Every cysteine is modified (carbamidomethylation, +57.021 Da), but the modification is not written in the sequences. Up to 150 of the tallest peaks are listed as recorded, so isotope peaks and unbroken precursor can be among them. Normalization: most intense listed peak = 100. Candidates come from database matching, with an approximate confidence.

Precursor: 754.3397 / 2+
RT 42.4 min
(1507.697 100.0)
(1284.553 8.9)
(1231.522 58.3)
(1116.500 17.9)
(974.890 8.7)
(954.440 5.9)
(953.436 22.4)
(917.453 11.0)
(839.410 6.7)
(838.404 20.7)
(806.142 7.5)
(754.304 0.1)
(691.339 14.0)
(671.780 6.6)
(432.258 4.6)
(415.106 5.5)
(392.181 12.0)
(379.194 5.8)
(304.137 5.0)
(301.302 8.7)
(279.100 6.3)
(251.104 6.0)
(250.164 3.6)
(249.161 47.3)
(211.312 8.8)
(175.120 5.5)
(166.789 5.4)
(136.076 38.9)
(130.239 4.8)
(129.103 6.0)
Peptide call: YIDYDFGSDEKR
Reliability: 99%
Alternatives: none
Modified residues: none; Cleavages seen: 7 of 11
Assigned peaks:
175.120  y1
432.258  y3
691.339  y6
838.404  y7
953.436  y8
1116.500  y9
1231.522  y10
392.181  b3
249.161  a2
251.104  int DY-28
279.100  int DY
136.076  immonium Y
250.164  a2 13C
839.410  y7 13C
954.440  y8 13C

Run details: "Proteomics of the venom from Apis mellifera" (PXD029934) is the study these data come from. Sample from Apis mellifera. Crude venom squeezed from glands and reservoirs into water; reduced, alkylated, trypsin-digested, desalted on C18; nano-LC on Acclaim PepMap C18 (123 min gradient) with Q Exactive HF-X, label-free data-dependent acquisition. Experimental condition: material: crude venom. The protease used was trypsin. Which instrument? Q Exactive HF-X.